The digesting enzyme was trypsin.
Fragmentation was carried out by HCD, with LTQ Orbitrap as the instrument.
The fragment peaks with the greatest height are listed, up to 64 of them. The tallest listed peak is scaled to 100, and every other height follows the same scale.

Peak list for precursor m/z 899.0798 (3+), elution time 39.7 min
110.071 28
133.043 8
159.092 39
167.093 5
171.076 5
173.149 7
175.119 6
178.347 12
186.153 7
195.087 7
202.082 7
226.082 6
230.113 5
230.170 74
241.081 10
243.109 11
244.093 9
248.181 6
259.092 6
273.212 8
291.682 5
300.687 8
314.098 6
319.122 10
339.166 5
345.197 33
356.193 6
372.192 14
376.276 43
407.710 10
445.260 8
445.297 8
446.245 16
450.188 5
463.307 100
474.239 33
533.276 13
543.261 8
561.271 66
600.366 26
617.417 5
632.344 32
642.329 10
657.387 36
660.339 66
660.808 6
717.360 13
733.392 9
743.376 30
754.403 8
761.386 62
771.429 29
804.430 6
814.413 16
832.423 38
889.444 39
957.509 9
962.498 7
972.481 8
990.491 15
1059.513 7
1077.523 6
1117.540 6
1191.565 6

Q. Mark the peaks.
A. {"376.28": "y1", "463.31": "y2", "600.37": "y3", "300.69": "y3^2", "657.39": "y4", "771.43": "y5", "957.51": "y6", "1117.54": "y7", "345.20": "b1", "474.24": "b2", "561.27": "b3", "660.34": "b4", "761.39": "b5", "832.42": "b6", "889.44": "b7", "990.49": "b8", "1077.52": "b9", "1191.57": "b10", "445.30": "y2-H2O", "291.68": "y3-H2O^2", "754.40": "y5-NH3", "543.26": "b3-H2O", "642.33": "b4-H2O", "743.38": "b5-H2O", "814.41": "b6-H2O", "972.48": "b8-H2O", "1059.51": "b9-H2O", "446.25": "a2", "533.28": "a3", "632.34": "a4", "733.39": "a5", "804.43": "a6", "962.50": "a8", "167.09": "int GH-CO", "195.09": "int GH", "202.08": "int SN", "226.08": "int NE-H2O", "230.11": "int TAG", "241.08": "int EE-H2O", "244.09": "int NE", "259.09": "int EE", "110.07": "immonium H", "133.04": "immonium C(cam)", "159.09": "immonium W", "230.17": "cleaved tag"}

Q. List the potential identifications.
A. (+229.16)-DESVTAGTSNEEEC(+57.02)WNGHSK(+229.16) 99%